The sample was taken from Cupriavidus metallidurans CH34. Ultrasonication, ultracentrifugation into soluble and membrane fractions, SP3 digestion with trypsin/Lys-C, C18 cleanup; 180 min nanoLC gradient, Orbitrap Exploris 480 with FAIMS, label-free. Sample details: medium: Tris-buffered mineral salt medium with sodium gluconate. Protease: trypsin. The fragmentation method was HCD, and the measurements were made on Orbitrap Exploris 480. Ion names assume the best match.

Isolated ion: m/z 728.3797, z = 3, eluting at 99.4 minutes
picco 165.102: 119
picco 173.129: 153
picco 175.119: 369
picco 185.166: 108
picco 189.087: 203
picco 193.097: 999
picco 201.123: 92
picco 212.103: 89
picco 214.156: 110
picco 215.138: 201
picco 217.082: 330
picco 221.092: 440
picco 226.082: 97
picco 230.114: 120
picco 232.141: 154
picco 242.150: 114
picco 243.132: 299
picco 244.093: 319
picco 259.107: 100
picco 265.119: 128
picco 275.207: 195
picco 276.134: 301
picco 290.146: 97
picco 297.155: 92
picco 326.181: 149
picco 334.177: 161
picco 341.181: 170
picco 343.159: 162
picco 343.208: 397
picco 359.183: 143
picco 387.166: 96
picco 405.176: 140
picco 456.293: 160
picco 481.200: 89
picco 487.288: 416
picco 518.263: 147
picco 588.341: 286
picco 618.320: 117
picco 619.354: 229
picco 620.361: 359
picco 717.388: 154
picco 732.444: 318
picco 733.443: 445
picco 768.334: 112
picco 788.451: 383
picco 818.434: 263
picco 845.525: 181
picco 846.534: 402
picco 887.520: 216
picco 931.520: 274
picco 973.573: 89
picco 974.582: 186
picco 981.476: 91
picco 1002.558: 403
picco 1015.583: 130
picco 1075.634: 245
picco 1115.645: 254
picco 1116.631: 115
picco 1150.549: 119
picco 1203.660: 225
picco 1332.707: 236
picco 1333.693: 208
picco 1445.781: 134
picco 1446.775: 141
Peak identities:
a2	193.10
b2	221.09
y2	275.21
b3	334.18
internal PDK	341.18
internal EFQ-H2O	387.17
internal EFQ	405.18
y4	487.29
internal LEFQ	518.26
y5	588.34
y7	788.45
y8	887.52
y9	1015.58
y10	1116.63
b10-H2O	1150.55
y11	1203.66
y12	1332.71
y13	1445.78
y13 iso1	1446.78
Putative peptide: GYLEFQIESTQVSITPDKK
Reliability: 99%
Competing matches: n/a
Mods: none; Molecular formula: C98H155N23O33; Precursor mass error: +0.7 ppm; Intensity explained: 34%; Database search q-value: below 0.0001; From protein: Outer membrane protein assembly factor BamA (yaeT, Q1LNF0); Protein positions: 262-280; Protein's organism: Cupriavidus metallidurans
Probably co-isolated: SEYTQLLYIPAR, charge 2, m/z 727.39; its peaks: y1 175.12, b2 217.08, y3 343.21, y4 456.29, y5 619.35, y6 732.44, y7 845.53